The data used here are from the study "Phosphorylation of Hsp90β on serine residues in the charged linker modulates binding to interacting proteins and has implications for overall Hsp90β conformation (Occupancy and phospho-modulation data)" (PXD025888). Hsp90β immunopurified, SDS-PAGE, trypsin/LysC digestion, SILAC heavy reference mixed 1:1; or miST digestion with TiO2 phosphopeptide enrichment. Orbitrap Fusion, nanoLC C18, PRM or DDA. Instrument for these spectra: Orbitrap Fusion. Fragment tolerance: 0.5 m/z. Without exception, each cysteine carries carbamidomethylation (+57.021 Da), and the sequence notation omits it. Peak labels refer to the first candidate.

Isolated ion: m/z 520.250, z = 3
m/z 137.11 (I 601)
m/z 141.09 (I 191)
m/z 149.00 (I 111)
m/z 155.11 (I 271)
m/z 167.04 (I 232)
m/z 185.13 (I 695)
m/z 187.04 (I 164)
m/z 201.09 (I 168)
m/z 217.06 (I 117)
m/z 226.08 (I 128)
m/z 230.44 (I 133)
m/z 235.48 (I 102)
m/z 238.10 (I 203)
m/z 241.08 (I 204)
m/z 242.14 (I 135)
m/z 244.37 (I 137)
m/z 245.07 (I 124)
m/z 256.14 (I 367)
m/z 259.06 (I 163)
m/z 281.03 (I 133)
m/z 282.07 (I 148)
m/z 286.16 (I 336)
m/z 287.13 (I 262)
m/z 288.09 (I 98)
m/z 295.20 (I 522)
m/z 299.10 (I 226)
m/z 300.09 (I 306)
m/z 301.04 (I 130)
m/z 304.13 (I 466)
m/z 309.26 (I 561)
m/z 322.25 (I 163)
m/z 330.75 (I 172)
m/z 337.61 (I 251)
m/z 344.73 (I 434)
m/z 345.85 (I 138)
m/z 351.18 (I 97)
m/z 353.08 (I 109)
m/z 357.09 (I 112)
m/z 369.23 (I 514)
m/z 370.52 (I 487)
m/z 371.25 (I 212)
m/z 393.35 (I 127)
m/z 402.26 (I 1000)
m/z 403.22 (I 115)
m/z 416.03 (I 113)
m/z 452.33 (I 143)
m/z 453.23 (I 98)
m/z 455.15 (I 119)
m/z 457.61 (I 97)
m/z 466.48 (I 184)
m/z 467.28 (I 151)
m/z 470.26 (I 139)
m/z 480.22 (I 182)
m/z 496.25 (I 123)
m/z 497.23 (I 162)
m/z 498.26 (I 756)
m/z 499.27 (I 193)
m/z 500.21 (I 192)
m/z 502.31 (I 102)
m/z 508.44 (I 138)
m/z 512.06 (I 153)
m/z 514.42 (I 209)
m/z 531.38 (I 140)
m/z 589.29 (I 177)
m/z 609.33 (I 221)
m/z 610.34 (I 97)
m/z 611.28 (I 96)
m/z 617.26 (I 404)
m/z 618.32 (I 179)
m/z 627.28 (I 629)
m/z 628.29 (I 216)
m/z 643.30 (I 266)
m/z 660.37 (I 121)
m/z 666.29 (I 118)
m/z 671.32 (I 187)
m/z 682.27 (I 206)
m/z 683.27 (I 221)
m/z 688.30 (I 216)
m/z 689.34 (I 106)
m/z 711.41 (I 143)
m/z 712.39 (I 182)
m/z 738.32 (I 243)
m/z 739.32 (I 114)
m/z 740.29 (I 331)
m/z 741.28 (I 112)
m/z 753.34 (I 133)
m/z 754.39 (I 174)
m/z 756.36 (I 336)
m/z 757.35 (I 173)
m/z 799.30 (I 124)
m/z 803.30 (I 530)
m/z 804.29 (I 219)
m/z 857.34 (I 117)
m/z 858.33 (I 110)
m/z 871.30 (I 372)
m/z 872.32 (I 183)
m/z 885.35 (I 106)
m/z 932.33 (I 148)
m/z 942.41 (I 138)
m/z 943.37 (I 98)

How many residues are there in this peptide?
13 amino acid residues.

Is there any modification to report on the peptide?
Yes, the following: a heavy SILAC label on R2 and a heavy SILAC label on R13.

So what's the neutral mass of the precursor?
1557.728 Da, which is the difference m/z − 1.00728 multiplied by 3.

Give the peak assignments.
402.26 (b7++), 498.26 (y4), 185.13 (y1), 627.28 (y5), 309.26 (b5++), 803.30 (b7), 369.23 (y3), 304.13 (b2), 344.73 (b6++), 617.26 (b5), 871.30 (y7), 256.14 (y2), 756.36 (y6), 286.16 (b2-H2O), 167.04 (y1-H2O), 609.33 (y5-H2O), 804.29 (b7 isotope), 688.30 (b6), 238.10 (y2-H2O), 499.27 (y4 isotope), 872.32 (y7 isotope), 480.22 (y4-H2O), 618.32 (b5 isotope), 757.35 (y6 isotope), 201.09 (b3++), 932.33 (b8), 711.41 (y12++), 531.38 (b9++), 470.26 (b4-H2O), 942.41 (y8), 689.34 (b6 isotope), 943.37 (y8 isotope), 610.34 (y5-H2O isotope), 351.18 (y3-H2O)

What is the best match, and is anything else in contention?
HR[Label:13C(6)15N(4)]PSEADEEELAR[Label:13C(6)15N(4)], very high, 99%

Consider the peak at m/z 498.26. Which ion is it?
m/z 498.26 is identified as y4, representing the last 4 residues (ELAR), charge 1+.

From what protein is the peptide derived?
AP-3 complex subunit delta-1 (AP3D1, O14617), residues 655 to 667.